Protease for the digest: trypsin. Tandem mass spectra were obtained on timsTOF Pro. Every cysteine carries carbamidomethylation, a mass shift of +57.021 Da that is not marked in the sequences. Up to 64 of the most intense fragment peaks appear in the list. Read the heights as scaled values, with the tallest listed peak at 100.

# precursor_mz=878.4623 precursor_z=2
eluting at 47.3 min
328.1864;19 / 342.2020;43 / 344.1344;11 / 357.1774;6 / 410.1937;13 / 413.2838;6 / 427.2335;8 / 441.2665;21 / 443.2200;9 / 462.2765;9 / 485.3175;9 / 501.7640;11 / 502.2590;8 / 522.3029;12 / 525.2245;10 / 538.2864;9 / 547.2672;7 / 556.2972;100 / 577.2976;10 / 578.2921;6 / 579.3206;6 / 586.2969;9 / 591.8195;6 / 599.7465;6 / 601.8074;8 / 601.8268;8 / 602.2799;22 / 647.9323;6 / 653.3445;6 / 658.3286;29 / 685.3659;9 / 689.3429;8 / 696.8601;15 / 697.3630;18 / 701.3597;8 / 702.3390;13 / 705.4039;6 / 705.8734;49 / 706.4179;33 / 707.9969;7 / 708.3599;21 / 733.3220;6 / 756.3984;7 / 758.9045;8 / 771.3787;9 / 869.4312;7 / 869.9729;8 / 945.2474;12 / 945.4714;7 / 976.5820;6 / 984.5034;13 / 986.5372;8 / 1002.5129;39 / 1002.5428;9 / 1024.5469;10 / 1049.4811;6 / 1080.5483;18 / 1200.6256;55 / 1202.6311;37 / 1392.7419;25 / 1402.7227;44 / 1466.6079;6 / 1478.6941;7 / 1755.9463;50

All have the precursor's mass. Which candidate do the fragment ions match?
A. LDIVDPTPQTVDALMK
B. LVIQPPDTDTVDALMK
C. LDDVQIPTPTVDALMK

(A)

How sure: confident, 99%
Explained peaks: 328.1864 (DIV internal) | 342.2020 (b3) | 441.2665 (b4) | 462.2765 (y4) | 501.7640 (y9^2) | 538.2864 (b5-18) | 556.2972 (b5) | 577.2976 (y5) | 591.8195 (y11-18^2) | 653.3445 (b6) | 658.3286 (y12^2) | 984.5034 (y9-18) | 1002.5428 (y9) | 1080.5483 (b10) | 1200.6256 (y11)